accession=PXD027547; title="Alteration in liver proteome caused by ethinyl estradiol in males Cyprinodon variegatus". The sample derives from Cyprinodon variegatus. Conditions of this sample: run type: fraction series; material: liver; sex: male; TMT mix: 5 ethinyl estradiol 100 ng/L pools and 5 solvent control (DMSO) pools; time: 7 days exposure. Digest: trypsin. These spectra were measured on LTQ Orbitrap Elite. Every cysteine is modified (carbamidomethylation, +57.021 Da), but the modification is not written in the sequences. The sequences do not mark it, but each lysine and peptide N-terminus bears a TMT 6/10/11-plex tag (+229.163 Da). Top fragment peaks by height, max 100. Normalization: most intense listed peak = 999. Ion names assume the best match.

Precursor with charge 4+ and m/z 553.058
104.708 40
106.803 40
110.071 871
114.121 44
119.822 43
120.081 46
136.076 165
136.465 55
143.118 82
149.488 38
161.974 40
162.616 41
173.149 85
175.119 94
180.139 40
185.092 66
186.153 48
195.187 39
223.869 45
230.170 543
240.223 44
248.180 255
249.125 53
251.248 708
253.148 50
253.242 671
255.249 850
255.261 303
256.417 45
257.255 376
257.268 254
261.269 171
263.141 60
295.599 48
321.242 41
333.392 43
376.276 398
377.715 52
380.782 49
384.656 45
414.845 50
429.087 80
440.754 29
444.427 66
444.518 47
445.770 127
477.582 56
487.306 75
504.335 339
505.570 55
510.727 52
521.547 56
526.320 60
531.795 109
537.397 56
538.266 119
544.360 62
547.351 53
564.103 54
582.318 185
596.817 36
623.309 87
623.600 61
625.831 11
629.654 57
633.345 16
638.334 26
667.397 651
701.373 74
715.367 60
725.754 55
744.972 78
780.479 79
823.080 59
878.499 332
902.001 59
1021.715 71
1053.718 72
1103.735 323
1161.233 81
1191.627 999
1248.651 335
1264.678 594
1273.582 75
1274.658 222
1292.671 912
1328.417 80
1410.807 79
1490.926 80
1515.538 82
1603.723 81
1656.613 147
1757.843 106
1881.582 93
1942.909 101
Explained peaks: 1191.627 b6; 1292.671 b7; 110.071 imm. H; 667.397 y3; 1264.678 a7; 230.170 tag ion; 376.276 y1; 504.335 y2; 878.499 b3; 1274.658 b7-H2O; 136.076 imm. Y; 531.795 b5++; 780.479 y4; 487.306 y2-NH3; 715.367 b8++; 638.334 b7-NH3++
Best match: MCKPSETHIYQK
Estimated probability: 0.99
Other contenders: none
Theoretical neutral mass: 2208.2004 Da
Bonds covered: 8 of 11
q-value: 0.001
Measured neutral mass: 2208.203 Da
Residues whose order the peaks leave open: M1-K3, P4-S5